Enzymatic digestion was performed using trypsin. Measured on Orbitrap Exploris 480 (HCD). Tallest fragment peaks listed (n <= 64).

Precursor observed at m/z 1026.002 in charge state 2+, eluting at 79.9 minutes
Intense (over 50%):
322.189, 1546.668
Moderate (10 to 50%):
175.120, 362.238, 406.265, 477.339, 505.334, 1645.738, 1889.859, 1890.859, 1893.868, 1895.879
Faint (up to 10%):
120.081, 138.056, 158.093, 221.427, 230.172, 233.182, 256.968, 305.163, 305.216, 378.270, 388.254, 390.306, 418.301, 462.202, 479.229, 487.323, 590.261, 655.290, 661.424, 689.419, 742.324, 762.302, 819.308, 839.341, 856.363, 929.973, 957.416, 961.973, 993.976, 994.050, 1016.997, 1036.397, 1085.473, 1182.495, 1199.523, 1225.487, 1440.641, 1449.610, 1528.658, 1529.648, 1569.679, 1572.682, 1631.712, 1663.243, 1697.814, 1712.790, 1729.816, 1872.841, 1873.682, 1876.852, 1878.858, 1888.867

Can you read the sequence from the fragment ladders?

With a charge of 2+, the precursor at m/z 1026.002 amounts to 2049.989 Da as a neutral molecule.

y series | from C-terminus | start H2O + H+ (19.018):
y1 175.120: +156.102 = R
y2 322.189: +147.069 = F
y ion 655.290: +333.101 = a gap that may be M(+15.99) + W (this step gives no order)
y ion 742.324: +87.034 = S
y ion 856.363: +114.039 = N
y ion 957.416: +101.053 = T
y ion 1085.473: +128.057 = Q
y ion 1199.523: +114.050 = N
y ion 1449.610: +250.087 = a gap that may be C + F, or S + Y (this step gives no order)
y ion 1546.668: +97.058 = P
y ion 1645.738: +99.070 = V
Subtract the last y ion from the whole peptide (MH+): 405.26 = T with the terminal +304.21

b ladder, read from the N-terminal end, beginning with a proton (1.007):
b1 406.265: +405.258 = T with the terminal +304.21
b2 505.334: +99.069 = V
b4 689.419: +184.085 = a gap that may be P + S (this step gives no order)
b ion 1729.816: +1040.397 = a gap of unknown composition
Delta mass, final b ion to full peptide (MH+ minus water): 303.17 = a gap that may be F + R (this step gives no order)

From b 689.419, y 1449.610 and the neutral mass: 87.02 = S
From b 689.419, y 1199.523 and the neutral mass: 163.06 = Y

Putting the steps together: (tmtpro)-TVPSYNQTNS<gap 333.101>FR. This is not a full sequence.

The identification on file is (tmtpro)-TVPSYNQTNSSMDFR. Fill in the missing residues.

- SMD: calculated 333.099, observed 333.101
Its calculated mass is 2049.975 Da, and the precursor gives 2049.989.

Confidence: secure
Peak assignments: 120.081 -> imm. F, 158.093 -> y1-17, 175.120 -> y1, 305.163 -> y2-17, 305.216 -> cleaved tag, 322.189 -> y2, 378.270 -> a1, 406.265 -> b1, 462.202 -> internal PSYN, 477.339 -> a2, 487.323 -> b2-18, 505.334 -> b2, 590.261 -> internal PSYNQ, 655.290 -> y5, 661.424 -> a4, 689.419 -> b4, 742.324 -> y6, 839.341 -> y7-17, 856.363 -> y7, 957.416 -> y8, 1016.997 -> precursor-18^2, 1085.473 -> y9, 1182.495 -> y10-17, 1199.523 -> y10, 1449.610 -> y12, 1528.658 -> y13-18, 1529.648 -> y13-17, 1546.668 -> y13, 1645.738 -> y14, 1712.790 -> b13-17, 1729.816 -> b13